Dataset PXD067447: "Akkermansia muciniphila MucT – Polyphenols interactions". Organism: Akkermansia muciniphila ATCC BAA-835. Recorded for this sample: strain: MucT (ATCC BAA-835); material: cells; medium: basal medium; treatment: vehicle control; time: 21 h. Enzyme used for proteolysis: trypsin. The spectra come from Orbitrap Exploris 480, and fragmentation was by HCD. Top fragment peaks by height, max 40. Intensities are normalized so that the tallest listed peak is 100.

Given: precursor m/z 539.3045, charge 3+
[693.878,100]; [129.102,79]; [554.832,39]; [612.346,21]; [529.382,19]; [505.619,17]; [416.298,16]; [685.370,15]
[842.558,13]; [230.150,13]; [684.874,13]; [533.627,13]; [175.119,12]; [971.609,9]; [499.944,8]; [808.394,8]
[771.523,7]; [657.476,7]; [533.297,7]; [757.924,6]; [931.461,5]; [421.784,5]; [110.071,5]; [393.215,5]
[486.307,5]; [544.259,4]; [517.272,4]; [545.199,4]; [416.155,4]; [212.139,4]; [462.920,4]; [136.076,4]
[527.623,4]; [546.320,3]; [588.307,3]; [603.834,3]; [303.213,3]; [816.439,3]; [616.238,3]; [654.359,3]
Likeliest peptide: TKYDHEANKLLKR 0.99
Modifications: none | Calculated mass: 1614.8842 Da | Precursor mass error: +4.6 ppm | Bond coverage: 12 of 12 | Observed mass: 1614.892 Da
Peak labels: immonium H (110.071), immonium Y (136.076), y1+ (175.119), b2-H2O+ (212.139), b2+ (230.150), y2+ (303.213), b3+ (393.215), internal YDH (416.155), y3+ (416.298), y7++ (421.784), y11+++ (462.920), y8++ (486.307), y12+++ (505.619), y4+ (529.382), precursor-H2O+++ (533.297), precursor-NH3+++ (533.627), b9++ (544.259), internal YDHE (545.199), y9-NH3++ (546.320), y9++ (554.832), y10-NH3++ (603.834), y10++ (612.346), y5+ (657.476), y11-H2O++ (684.874), y11-NH3++ (685.370), y11++ (693.878), y12++ (757.924), y6+ (771.523), y7+ (842.558)